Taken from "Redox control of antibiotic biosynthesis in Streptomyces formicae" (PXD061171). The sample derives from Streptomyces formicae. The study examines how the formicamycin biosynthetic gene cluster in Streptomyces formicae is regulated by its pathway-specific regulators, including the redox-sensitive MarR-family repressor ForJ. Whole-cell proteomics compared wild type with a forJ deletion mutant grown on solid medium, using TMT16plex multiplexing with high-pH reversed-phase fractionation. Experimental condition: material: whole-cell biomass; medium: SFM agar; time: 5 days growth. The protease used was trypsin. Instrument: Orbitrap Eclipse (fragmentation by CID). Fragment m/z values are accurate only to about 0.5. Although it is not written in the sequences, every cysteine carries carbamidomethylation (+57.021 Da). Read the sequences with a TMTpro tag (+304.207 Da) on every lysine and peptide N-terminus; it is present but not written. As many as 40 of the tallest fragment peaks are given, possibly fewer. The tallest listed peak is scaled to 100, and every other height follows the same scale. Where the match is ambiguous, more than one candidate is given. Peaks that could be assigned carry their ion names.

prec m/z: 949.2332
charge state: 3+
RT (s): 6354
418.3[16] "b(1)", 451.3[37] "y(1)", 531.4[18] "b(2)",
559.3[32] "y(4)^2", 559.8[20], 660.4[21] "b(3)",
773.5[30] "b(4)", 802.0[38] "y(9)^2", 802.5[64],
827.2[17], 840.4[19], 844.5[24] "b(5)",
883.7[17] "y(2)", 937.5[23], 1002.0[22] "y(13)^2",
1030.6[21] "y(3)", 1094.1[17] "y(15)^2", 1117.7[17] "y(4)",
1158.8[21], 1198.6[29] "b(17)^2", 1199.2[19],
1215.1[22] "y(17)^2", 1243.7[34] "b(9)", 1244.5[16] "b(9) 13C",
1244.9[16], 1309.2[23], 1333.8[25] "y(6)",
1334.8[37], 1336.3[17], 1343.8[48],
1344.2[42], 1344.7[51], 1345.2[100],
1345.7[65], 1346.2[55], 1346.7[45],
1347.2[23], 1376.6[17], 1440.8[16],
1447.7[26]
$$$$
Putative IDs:
1. LIELAGQVDGLVTDSFKK (0.99)
Modified residues: only the fixed ones; Monoisotopic mass: 2844.6782 Da; Share of listed intensity explained: 36%; Bond coverage: 11 of 17; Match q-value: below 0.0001; Precursor neutral mass: 2844.678 Da; Residues the ladder does not order: G6-D9, G10-V12, T13-D14